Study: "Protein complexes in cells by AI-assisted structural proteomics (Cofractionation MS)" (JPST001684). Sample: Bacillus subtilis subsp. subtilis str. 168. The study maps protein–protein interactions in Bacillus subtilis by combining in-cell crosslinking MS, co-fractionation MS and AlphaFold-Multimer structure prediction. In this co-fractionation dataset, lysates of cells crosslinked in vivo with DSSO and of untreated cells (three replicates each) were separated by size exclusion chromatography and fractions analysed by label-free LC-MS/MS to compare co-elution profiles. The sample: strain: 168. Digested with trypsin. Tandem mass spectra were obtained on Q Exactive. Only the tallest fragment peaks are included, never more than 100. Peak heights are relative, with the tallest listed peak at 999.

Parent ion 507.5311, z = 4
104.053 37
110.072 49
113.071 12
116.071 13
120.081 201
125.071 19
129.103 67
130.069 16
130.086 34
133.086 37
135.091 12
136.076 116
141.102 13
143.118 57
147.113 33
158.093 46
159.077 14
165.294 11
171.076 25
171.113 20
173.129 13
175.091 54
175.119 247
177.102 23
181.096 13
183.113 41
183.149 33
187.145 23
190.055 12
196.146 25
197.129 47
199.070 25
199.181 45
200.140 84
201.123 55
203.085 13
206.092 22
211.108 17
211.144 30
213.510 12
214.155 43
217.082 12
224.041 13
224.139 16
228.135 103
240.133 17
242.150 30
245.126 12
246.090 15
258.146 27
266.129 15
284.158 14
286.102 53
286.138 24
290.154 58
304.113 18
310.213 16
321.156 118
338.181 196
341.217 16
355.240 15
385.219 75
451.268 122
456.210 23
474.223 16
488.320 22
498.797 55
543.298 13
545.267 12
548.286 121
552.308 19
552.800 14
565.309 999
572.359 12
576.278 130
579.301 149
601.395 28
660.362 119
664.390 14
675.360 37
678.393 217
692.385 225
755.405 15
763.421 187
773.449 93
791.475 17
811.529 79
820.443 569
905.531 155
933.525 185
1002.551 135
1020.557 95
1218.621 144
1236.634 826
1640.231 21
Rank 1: RIDGHLAGLSTDLINIYR (99%)
Molecular formula: C89H147N27O27; Share of listed intensity explained: 77%; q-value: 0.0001; Observed mass: 2026.095 Da; Stretches of unproven order: R1-D3, G4-H5, T11-D12
Fragment matches: 110.072 imm H, 136.076 imm Y, 143.118 internal GL-CO, 158.093 y1-NH3, 171.113 internal GL, 173.129 internal LS-CO, 175.119 y1, 183.113 internal LS-H2O, 199.070 internal TD-H2O, 200.140 internal IN-CO, 201.123 internal LS, 217.082 internal TD, 228.135 internal IN, 240.133 internal GLS-H2O, 242.150 internal LAG, 258.146 internal GLS, 286.102 internal STD-H2O, 286.138 internal IDG, 290.154 b5++, 304.113 internal STD, 321.156 y2-NH3, 338.181 y2, 341.217 internal LIN, 385.219 b3, 451.268 y3, 548.286 y4-NH3, 565.309 y4, 579.301 b5, 664.390 a6, 675.360 b13++, 678.393 y5, 692.385 b6, 763.421 b7, 791.475 y6, 820.443 b8, 905.531 a9, 933.525 b9, 1002.551 b10-H2O, 1020.557 b10, 1218.621 b12-H2O, 1236.634 b12